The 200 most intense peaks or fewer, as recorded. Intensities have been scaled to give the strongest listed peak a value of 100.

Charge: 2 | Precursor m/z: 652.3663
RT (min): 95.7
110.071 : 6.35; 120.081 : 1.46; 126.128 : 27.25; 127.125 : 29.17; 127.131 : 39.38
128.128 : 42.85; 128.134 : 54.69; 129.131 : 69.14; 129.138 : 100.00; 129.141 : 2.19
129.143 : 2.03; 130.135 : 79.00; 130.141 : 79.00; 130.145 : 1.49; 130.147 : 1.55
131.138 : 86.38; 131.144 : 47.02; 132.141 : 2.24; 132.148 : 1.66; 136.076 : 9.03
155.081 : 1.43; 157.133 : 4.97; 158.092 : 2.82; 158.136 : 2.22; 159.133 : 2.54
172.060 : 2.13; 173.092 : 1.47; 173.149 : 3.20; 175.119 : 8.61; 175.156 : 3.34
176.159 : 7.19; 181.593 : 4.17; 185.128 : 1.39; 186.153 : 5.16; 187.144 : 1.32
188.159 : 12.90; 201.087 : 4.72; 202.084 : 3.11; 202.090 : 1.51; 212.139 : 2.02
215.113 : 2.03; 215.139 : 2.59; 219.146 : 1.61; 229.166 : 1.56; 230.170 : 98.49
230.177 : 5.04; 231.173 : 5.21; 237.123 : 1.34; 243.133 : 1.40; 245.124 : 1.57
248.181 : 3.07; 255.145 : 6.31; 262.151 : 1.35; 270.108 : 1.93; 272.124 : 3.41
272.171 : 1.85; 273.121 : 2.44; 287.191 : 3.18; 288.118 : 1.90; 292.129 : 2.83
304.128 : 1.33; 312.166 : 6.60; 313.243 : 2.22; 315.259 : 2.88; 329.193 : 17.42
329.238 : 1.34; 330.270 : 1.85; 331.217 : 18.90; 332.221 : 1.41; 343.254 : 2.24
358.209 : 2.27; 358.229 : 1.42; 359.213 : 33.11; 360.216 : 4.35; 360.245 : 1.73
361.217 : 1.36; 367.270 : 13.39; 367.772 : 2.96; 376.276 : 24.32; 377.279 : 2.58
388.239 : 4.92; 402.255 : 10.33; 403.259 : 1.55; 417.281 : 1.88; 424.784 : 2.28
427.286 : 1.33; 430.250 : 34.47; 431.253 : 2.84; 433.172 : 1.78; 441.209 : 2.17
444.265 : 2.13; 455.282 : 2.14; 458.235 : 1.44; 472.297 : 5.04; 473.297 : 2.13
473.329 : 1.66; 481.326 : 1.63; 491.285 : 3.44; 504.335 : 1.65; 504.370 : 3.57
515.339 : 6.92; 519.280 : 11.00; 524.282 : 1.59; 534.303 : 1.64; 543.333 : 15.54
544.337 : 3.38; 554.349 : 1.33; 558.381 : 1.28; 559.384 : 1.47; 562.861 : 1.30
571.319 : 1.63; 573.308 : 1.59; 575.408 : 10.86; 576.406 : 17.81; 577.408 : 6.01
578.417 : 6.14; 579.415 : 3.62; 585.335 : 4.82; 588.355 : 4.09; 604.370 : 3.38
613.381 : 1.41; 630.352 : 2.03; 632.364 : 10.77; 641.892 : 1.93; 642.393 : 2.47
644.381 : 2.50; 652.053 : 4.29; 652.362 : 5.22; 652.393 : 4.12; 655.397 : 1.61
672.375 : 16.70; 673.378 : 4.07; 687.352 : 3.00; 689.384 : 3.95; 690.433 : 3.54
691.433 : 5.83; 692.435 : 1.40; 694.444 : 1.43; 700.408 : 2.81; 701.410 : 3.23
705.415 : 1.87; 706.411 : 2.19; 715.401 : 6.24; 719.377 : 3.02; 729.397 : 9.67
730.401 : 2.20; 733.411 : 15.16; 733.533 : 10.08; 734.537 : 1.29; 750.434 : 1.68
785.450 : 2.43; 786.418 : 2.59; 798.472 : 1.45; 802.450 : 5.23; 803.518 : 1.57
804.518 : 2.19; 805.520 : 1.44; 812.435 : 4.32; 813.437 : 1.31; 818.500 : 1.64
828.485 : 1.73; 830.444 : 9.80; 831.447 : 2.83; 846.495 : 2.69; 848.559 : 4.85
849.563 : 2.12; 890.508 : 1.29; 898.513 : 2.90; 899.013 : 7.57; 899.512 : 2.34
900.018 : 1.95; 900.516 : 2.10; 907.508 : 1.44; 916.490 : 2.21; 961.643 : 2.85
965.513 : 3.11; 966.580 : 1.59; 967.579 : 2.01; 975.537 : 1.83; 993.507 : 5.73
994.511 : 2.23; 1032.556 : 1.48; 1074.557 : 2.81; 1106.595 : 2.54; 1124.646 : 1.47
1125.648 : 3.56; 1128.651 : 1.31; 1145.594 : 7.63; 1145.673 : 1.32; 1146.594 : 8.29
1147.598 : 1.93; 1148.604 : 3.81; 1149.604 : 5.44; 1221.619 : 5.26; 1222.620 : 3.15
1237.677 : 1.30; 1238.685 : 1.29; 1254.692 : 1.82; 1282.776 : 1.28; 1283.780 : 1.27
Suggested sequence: (+229.16)-GTMITIEGPR (99%)
Species: Sus scrofa
Assignments:
175.119	y1
272.171	y2
329.193	y3
458.235	y4
571.319	y5
785.450	y7
916.490	y8
287.191	b1
388.239	b2
519.280	b3
632.364	b4
733.411	b5
846.495	b6
975.537	b7
1032.556	b8
158.092	y1-NH3
255.145	y2-NH3
312.166	y3-NH3
441.209	y4-NH3
715.401	b5-H2O
828.485	b6-H2O
360.245	a2
491.285	a3
604.370	a4
705.415	a5
818.500	a6
652.362	p++
230.170	tag ion
126.128	reporter
127.125	reporter
127.131	reporter
128.128	reporter
128.134	reporter
129.131	reporter
129.138	reporter
129.141	reporter
129.143	reporter
130.135	reporter
130.141	reporter
130.145	reporter
130.147	reporter
131.138	reporter
131.144	reporter
132.141	reporter iso1
132.148	reporter iso1
231.173	tag ion iso1
Probably mixed in: (+229.16)-EAIEGTYIDK(+229.16)K(+229.16) (3+, m/z 652.05): y1 376.276, b2 430.250, b3 543.333, b4 672.375, b5 729.397, y2 733.533, b6 830.444, y3 848.559, y4 961.643, b7 993.507, b8 1106.595, b9 1221.619, y7 1282.776

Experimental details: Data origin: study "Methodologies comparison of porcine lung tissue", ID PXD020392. Origin (species): Sus scrofa domesticus. The sample: material: lung tissue; tmt mix: control and hydrogen sulfide inhalation lung samples; fraction: fraction 4. The protease here was trypsin. Recorded with HCD fragmentation (instrument: Orbitrap Fusion Lumos).